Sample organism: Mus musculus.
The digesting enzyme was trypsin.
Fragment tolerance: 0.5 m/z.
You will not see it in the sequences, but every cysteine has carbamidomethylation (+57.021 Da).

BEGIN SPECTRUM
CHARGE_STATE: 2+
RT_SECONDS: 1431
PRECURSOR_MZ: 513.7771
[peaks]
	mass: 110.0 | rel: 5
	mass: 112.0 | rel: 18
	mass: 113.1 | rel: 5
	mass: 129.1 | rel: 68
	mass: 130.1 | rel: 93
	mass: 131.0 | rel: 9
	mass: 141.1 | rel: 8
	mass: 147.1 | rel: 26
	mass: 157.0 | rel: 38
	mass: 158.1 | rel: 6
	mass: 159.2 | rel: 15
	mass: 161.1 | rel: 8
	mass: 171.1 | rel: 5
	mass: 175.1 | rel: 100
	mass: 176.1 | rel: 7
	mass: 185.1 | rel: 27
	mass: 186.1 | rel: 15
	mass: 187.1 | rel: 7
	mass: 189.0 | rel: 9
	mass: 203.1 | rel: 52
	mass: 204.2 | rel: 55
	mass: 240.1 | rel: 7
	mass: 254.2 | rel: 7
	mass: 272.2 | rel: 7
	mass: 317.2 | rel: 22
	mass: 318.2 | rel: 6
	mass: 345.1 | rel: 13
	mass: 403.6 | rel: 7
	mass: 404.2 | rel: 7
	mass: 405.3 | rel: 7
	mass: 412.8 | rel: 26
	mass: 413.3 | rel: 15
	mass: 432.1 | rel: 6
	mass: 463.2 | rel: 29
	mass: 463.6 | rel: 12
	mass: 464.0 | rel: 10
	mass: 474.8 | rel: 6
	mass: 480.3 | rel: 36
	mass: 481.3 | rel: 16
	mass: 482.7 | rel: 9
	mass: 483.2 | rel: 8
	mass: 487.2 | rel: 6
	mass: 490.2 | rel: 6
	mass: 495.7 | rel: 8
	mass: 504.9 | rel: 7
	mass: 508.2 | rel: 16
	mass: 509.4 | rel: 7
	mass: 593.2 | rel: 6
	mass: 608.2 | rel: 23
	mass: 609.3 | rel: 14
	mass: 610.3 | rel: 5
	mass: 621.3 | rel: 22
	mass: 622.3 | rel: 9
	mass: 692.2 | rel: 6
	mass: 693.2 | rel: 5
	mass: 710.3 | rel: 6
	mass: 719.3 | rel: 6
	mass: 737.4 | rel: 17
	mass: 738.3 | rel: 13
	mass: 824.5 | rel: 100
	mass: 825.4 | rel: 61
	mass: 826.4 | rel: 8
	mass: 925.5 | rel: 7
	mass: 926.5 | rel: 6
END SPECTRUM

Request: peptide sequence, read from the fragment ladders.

The precursor ion (m/z 513.7771, charge 2+) has a neutral mass of 1025.540 Da.

Here is the y series, read from the C-terminus and starting from water plus a proton (19.018):
y1 147.1: +128.1 = K/Q
y2 204.2: +57.1 = G
y3 317.2: +113.0 = L/I
y4 480.3: +163.1 = Y
y5 608.2: +127.9 = K/Q
y6 737.4: +129.2 = E
y7 824.5: +87.1 = S
y8 925.5: +101.0 = T
Going from the last y ion to the whole peptide (MH+): 101.0 = T

From a start of one proton (1.007), the b ions read from the N-terminal end:
b2 203.1: +202.1 = maybe A + M, or D + S, or T + T; order not shown
b(n) 710.3: +507.2 = residues left unassigned
Interval from the last b ion to the full peptide (MH+ less H2O): 298.2 = residues left unassigned

The match is TTSEKYLGK (calculated mass 1025.539 Da). The ladders do not distinguish L from I or K from Q.

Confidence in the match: high, 99%
Interpreted peaks: 129.1: y1-18 | 130.1: y1-17 | 147.1: y1 | 175.1: a2 | 185.1: b2-18 | 203.1: b2 | 204.2: y2 | 272.2: b3-18 | 317.2: y3 | 412.8: y7^2+ | 463.2: y4-17 or y8^2+ | 480.3: y4 | 481.3: y4 13C | 504.9: prec-18^2+ | 608.2: y5 | 692.2: b6-18 | 710.3: b6 | 719.3: y6-18 | 737.4: y6 | 824.5: y7 | 825.4: y7 13C | 925.5: y8